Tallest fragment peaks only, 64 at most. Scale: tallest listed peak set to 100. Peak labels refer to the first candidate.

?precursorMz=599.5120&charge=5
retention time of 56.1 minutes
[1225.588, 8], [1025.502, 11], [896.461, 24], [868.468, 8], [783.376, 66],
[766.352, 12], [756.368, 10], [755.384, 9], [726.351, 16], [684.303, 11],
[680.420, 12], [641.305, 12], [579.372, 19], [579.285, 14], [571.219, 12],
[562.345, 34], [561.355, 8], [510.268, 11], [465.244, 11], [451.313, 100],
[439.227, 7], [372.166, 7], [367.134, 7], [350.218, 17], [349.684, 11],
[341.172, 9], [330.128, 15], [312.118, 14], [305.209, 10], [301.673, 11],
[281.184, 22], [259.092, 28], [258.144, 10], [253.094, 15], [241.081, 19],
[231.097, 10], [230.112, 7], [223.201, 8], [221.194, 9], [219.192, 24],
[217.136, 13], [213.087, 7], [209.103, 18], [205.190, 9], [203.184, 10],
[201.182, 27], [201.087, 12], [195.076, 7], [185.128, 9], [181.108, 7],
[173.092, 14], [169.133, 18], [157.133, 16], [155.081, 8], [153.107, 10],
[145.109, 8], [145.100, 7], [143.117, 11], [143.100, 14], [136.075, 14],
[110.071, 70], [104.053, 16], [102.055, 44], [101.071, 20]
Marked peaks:
451.313: y1
579.372: y2
680.420: y3
350.218: b3
465.244: b4
579.285: b5
726.351: b6
783.376: b7
896.461: b8
1025.502: b9
1225.588: b11
562.345: y2-NH3
766.352: b7-NH3
755.384: a7
868.468: a8
155.081: int(TA-H2O)
157.133: int(AL-CO)
173.092: int(TA)
181.108: int(HA-CO)
185.128: int(AL)
201.087: int(EA)
209.103: int(HA)
230.112: int(TQ)
231.097: int(EE-CO)
241.081: int(EE-H2O)
253.094: int(HD)
259.092: int(EE)
312.118: int(EEA-H2O)
330.128: int(EEA)
367.134: int(HDN)
372.166: int(HAY)
439.227: int(TTVH)
101.071: immonium Q
102.055: immonium E
104.053: immonium M
110.071: immonium H
136.075: immonium Y
305.209: tag ion
Top candidate: VIHDNFGIEEALMTTVHAYTATQK[iTRAQ8plex]
Confidence: probable
Modified residues: an iTRAQ 8-plex tag on K24
Error: -1.2 ppm
Backbone bonds with an ion: 11 of 23
Measured neutral mass: 2992.524 Da
Order not fixed by the main ion series: V1-H3, E10-A11, L12-A21

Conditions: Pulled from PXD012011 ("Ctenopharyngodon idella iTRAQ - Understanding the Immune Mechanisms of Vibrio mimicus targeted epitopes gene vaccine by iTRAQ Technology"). Source organism: Ctenopharyngodon idella. Digestion protease: trypsin. Run on Q Exactive.